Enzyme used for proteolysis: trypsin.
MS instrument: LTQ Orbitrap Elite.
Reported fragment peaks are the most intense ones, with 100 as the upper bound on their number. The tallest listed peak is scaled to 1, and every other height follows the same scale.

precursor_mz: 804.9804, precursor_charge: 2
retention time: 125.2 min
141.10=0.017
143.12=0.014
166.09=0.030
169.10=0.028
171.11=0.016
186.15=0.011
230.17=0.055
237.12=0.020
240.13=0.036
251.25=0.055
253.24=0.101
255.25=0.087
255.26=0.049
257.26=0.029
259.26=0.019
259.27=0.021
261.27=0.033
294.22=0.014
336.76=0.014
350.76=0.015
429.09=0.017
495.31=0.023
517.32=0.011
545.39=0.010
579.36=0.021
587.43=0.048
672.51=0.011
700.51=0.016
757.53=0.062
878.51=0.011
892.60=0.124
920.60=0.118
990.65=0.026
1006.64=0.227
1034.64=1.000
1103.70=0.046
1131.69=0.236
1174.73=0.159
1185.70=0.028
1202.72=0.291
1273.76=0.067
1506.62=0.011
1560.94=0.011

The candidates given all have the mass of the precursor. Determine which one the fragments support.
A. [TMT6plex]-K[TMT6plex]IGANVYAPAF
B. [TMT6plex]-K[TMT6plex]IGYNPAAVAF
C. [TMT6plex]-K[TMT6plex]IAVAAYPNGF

(B)

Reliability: 0.99
Matched peaks:
| m/z | ion |
|---|---|
| 141.10 | PA-CO internal |
| 143.12 | IG-CO internal |
| 166.09 | y1 |
| 169.10 | PA internal |
| 171.11 | IG internal |
| 230.17 | whole tag |
| 237.12 | y2 |
| 240.13 | PAA internal |
| 587.43 | b1 |
| 672.51 | a2 |
| 700.51 | b2 |
| 757.53 | b3 |
| 892.60 | a4 |
| 920.60 | b4 |
| 1006.64 | a5 |
| 1034.64 | b5 |
| 1103.70 | a6 |
| 1131.69 | b6 |
| 1174.73 | a7 |
| 1185.70 | b7-NH3 |
| 1202.72 | b7 |
| 1273.76 | b8 |